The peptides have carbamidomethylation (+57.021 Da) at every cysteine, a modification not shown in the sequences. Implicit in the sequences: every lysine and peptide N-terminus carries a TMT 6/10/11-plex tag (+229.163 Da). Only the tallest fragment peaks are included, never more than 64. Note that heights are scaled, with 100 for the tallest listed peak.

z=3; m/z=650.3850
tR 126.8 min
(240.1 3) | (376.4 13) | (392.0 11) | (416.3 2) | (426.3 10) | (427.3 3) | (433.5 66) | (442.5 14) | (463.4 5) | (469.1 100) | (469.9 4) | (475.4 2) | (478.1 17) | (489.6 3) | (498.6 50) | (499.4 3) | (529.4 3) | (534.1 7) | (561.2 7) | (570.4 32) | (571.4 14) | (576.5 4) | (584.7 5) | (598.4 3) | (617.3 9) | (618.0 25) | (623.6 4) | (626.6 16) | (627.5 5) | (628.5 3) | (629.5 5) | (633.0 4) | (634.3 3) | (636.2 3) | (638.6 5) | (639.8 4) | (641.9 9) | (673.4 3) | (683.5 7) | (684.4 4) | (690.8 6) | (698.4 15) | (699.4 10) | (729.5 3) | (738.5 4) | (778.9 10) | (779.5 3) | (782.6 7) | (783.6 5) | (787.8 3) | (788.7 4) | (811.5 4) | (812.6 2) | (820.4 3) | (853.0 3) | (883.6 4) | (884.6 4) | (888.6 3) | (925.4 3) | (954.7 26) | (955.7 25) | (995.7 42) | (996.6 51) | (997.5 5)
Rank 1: SVPIGVTAPSLQPVQAR
Match probability: 0.99
Mods: only the fixed ones
Monoisotopic mass: 1948.1309 Da
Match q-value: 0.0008
Protein: Formin-binding protein 4 (FNBP4, Q8N3X1)
Location: 878-894
Species: Homo sapiens
Precursor neutral mass: 1948.133 Da
Specificity: one end was not made by the enzyme
Order not shown by the fragments: S1-V2, P3-G5, P9-S10, P13-R17
Interpreted peaks: b6 2+ 392.0 | b2 416.3 | b7 2+ 442.5 | b8-H2O 2+ 469.1 | b8 2+ 478.1 | y9 2+ 498.6 | y5 570.4 | y5 isotope 571.4 | b11-H2O 2+ 617.3 | b11 2+ 626.6 | b5 683.5 | y6 698.4 | b6 782.6 | y7 811.5 | y7 isotope 812.6 | b7 883.6 | b8 954.7 | y9 995.7

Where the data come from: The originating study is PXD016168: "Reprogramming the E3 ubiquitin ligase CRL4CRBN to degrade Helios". The biological material was derived from Homo sapiens. The sample: run type: fraction series; strain: Jurkat; material: cells; health: T-cell acute lymphoblastic leukemia cell line; time: 4 hours; tmt channels: vehicle (DMSO) x3, ALV1 1 µM, ALV2 1 µM; fraction: 24. The sample was digested using trypsin. The peptide ions were fragmented by CID; the mass spectrometer was Orbitrap Fusion Lumos. Fragment m/z values are accurate only to about 0.5.